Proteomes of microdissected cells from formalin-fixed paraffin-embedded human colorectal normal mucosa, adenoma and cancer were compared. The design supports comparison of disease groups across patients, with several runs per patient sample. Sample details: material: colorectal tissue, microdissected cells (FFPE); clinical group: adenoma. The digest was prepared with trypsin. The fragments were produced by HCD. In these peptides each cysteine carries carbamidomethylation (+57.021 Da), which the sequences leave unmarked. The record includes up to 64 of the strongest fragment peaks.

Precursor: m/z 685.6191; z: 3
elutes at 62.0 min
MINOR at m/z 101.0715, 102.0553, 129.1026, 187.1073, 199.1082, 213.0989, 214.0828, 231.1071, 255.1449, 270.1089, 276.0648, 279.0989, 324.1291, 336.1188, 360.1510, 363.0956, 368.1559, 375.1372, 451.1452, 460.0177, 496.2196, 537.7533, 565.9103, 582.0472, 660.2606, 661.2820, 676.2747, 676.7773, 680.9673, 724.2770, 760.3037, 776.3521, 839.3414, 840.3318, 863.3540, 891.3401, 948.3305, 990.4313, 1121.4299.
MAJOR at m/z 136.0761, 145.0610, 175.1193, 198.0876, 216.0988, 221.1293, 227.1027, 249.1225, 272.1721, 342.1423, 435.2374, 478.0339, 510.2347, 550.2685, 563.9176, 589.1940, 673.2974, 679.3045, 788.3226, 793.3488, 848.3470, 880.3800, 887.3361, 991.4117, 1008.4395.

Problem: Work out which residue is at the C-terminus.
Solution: Residue: arginine (R).

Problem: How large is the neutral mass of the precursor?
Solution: Neutral mass: 2053.835 Da; formula: (m/z − 1.00728) × 3.

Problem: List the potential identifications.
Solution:
1. GSSQPESCDVQSNEDYPR (firm, 99%)

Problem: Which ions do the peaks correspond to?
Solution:
mz,ion
175.1193,y1
272.1721,y2
435.2374,y3
550.2685,y4
679.3045,y5
793.3488,y6
880.3800,y7
1008.4395,y8
848.3470,y14++
145.0610,b2
360.1510,b4
948.3305,b9
255.1449,y2-NH3
863.3540,y7-NH3
990.4313,y8-H2O
991.4117,y8-NH3
839.3414,y14-H2O++
214.0828,b3-H2O
342.1423,b4-H2O
198.0876,internal SQ-H2O
199.1082,internal PE-CO
216.0988,internal SQ
227.1027,internal PE
276.0648,internal CD
279.0989,internal DY
363.0956,internal SCD
589.1940,internal PESCD
101.0715,immonium Q
102.0553,immonium E
136.0761,immonium Y

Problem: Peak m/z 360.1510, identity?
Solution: Identity of m/z 360.1510: b4 - the first 4 residues (GSSQ), charge 1+.

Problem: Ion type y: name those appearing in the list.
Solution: y1, y2, y3, y4, y5, y6, y7, y8 and y14.